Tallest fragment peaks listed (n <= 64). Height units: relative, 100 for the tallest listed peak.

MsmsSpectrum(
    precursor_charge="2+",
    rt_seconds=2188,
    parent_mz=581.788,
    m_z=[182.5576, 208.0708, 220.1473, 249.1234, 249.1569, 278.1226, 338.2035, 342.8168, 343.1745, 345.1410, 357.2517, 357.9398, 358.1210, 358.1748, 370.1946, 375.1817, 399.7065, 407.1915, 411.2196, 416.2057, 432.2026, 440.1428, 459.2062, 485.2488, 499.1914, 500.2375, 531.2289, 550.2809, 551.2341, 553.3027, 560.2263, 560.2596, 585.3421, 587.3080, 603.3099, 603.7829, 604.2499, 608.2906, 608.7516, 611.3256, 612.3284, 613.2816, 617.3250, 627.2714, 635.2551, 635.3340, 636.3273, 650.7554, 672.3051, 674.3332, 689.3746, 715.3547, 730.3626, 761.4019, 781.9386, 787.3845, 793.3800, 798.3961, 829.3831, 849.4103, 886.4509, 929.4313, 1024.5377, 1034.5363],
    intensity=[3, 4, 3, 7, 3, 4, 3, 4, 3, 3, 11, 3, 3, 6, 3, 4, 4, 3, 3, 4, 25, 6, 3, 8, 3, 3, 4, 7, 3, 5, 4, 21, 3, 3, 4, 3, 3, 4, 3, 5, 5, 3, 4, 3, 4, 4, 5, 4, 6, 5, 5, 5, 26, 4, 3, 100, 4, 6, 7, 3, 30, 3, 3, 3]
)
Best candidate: EFVGGIQC[Carbamidomethyl]PR
Posterior probability: 99%
Molecular formula: C50H79N15O15S | Calculated monoisotopic mass: 1161.5601 Da | Observed mass: 1161.561 Da | Order taken from the database: E1-F2, G5-I6, C8-R10
Matched peaks: 432.2026 (y3) | 560.2596 (y4) | 730.3626 (y6) | 787.3845 (y7) | 886.4509 (y8) | 603.3099 (b6) | 358.1748 (b3-18) | 249.1234 (a2)

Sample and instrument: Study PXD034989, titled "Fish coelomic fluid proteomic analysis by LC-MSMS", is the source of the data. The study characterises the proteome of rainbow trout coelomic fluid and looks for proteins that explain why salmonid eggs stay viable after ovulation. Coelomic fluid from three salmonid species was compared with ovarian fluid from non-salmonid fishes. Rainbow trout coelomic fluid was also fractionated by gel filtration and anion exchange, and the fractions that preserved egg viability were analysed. The digesting enzyme was trypsin. MS used: timsTOF Pro.